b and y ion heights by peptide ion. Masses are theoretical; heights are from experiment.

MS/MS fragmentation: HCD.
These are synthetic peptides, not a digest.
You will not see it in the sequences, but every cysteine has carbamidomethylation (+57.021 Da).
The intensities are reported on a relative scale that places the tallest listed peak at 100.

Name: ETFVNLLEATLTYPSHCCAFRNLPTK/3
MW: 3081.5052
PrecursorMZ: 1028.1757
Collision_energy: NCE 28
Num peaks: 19
147.113 14 y1
231.098 14 b2
345.213 15 y3
378.166 23 b3
477.234 14 b4
591.277 12 b5
704.361 14 b6
794.380 43 y13(2+)
875.911 18 y14(2+)
926.435 37 y15(2+)
946.488 22 b8
982.977 29 y16(2+)
1033.501 45 y17(2+)
1069.020 51 y18(2+)
1133.541 100 y19(2+)
1190.083 64 y20(2+)
1246.625 26 y21(2+)
1303.646 52 y22(2+)
1587.752 29 y13

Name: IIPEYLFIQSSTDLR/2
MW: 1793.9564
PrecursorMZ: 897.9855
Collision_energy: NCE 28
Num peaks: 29
175.119 4 y1
227.175 10 b2
288.203 22 y2
324.228 1 b3
403.230 2 y3
403.704 1 y7(2+)
453.271 1 b4
460.246 1 y8(2+)
504.278 4 y4
533.780 1 y9(2+)
590.322 1 y10(2+)
591.310 7 y5
616.334 6 b5
671.854 2 y11(2+)
678.342 18 y6
729.418 3 b6
736.375 1 y12(2+)
784.901 100 y13(2+)
806.400 27 y7
841.443 3 y14(2+)
876.487 3 b7
919.484 23 y8
989.571 1 b8
1066.553 28 y9
1117.629 1 b9
1179.637 11 y10
1342.700 10 y11
1471.743 2 y12
1568.796 16 y13

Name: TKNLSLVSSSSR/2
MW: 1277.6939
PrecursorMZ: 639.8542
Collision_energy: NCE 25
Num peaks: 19
175.119 4 y1
230.150 53 b2
262.151 3 y2
344.193 17 b3
349.183 2 y3
436.215 9 y4
457.277 23 b4
509.282 4 b10(2+)
523.247 35 y5
544.309 11 b5
589.330 13 y11(2+)
622.315 39 y6
657.393 16 b6
735.400 24 y7
756.461 16 b7
822.432 71 y8
843.493 4 b8
935.516 32 y9
1049.559 100 y10

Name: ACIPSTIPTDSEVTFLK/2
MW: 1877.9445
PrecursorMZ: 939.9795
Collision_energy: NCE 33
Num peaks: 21
147.113 5 y1
232.075 89 b2
260.197 3 y2
345.159 14 b3
407.265 4 y3
508.313 14 y4
568.795 7 y10(2+)
607.381 4 y5
630.292 7 b6
736.424 1 y6
743.376 1 b7
767.904 3 y14(2+)
823.456 11 y7
824.446 8 y15(2+)
938.483 4 y8
1039.531 5 y9
1136.583 100 y10
1249.667 7 y11
1350.715 4 y12
1437.747 3 y13
1534.800 19 y14

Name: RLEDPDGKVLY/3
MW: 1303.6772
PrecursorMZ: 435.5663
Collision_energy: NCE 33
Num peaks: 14
182.081 34 y1
270.192 11 b2
295.165 3 y2
396.219 8 y7(2+)
399.235 23 b3
505.767 7 b9(2+)
514.262 100 b4
562.309 2 b10(2+)
579.350 6 y5
611.315 3 b5
694.377 5 y6
726.342 8 b6
783.363 6 b7
911.458 4 b8

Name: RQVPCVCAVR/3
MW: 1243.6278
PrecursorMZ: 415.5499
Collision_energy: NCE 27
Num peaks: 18
175.119 25 y1
192.621 2 b3(2+)
241.148 8 b4(2+)
253.131 10 y4(2+)
274.187 20 y2
285.167 15 b2
302.665 1 y5(2+)
321.163 4 b5(2+)
345.224 28 y3
384.235 82 b3
431.207 16 y7(2+)
481.288 2 b4
505.255 100 y4
604.324 46 y5
641.319 44 b5
740.387 11 b6
764.354 13 y6
861.407 10 y7

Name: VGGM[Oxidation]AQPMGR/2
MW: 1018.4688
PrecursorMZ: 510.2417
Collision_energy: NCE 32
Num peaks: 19
157.097 7 b2
175.119 3 y1
214.119 10 b3
232.140 8 y2
361.154 7 b4
363.181 4 y3
403.686 3 y7(2+)
432.191 4 b5
432.197 4 y8(2+)
460.234 100 y4
460.707 2 y9(2+)
560.250 3 b6
588.292 21 y5
657.302 1 b7
659.329 40 y6
788.343 1 b8
806.365 2 y7
863.386 6 y8
920.408 22 y9

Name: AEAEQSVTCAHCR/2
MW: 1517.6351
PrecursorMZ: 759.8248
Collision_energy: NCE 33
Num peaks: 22
175.119 9 y1
201.087 80 b2
272.124 37 b3
335.150 26 y2
401.167 18 b4
472.209 25 y3
495.716 5 y8(2+)
529.225 8 b5
543.246 20 y4
559.745 10 y9(2+)
616.257 8 b6
624.266 10 y10(2+)
659.785 25 y11(2+)
703.276 29 y5
715.326 4 b7
804.324 100 y6
903.392 44 y7
990.424 94 y8
1118.483 46 y9
1184.500 5 b11
1247.526 14 y10
1318.563 17 y11

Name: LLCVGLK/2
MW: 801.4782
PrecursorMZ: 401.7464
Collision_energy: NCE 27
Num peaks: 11
147.113 5 y1
227.175 13 b2
260.197 3 y2
288.662 3 y5(2+)
317.218 13 y3
345.204 4 y6(2+)
387.206 3 b3
416.287 10 y4
543.296 2 b5
576.317 100 y5
689.401 48 y6

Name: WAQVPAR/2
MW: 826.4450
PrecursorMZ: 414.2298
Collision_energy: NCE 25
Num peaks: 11
175.119 4 y1
246.156 1 y2
258.124 25 b2
285.672 3 y5(2+)
321.190 1 y6(2+)
343.209 42 y3
386.182 13 b3
442.277 40 y4
485.251 2 b4
570.336 100 y5
641.373 74 y6

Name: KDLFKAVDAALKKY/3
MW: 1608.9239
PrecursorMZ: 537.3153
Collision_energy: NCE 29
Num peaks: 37
182.081 39 y1
244.129 12 b2
310.176 53 y2
311.700 4 y5(2+)
347.218 30 y6(2+)
352.211 13 b6(2+)
357.213 8 b3
401.745 23 b7(2+)
404.732 11 y7(2+)
438.271 20 y3
454.266 17 y8(2+)
459.258 35 b8(2+)
489.785 13 y9(2+)
494.777 9 b9(2+)
504.282 18 b4
530.295 11 b10(2+)
551.355 17 y4
553.832 16 y10(2+)
586.837 10 b11(2+)
622.392 20 y5
627.366 28 y11(2+)
632.377 20 b5
650.885 30 b12(2+)
683.908 39 y12(2+)
693.429 27 y6
703.414 13 b6
714.932 24 b13(2+)
741.422 100 y13(2+)
802.482 6 b7
808.456 35 y7
907.525 8 y8
917.509 8 b8
978.562 10 y9
988.546 2 b9
1059.583 7 b10
1106.657 2 y10
1172.667 16 b11

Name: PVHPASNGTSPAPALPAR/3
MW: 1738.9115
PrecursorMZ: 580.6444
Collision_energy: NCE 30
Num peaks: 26
175.119 6 y1
197.128 3 b2
312.695 68 y6(2+)
334.187 9 b3
343.209 12 y3
348.214 3 y7(2+)
352.180 1 b7(2+)
380.690 3 b8(2+)
396.740 9 y8(2+)
431.214 2 b9(2+)
440.256 5 y9(2+)
456.293 10 y4
474.730 3 b10(2+)
523.257 1 b11(2+)
527.330 12 y5
558.775 2 b12(2+)
589.309 3 b6
624.383 100 y6
695.420 12 y7
703.352 3 b7
760.374 9 b8
792.473 42 y8
861.421 7 b9
879.505 7 y9
948.453 17 b10
1116.543 7 b12

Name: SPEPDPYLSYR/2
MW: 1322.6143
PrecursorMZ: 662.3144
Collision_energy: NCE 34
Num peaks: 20
175.119 6 y1
185.092 35 b2
314.135 17 b3
338.182 2 y2
351.184 1 y5(2+)
399.711 12 y6(2+)
411.187 1 b4
425.214 10 y3
457.224 1 y7(2+)
505.751 5 y8(2+)
526.214 2 b5
538.298 10 y4
618.798 1 y10(2+)
701.362 6 y5
786.330 1 b7
798.414 100 y6
913.441 6 y7
1010.494 40 y8
1139.537 6 y9
1236.589 1 y10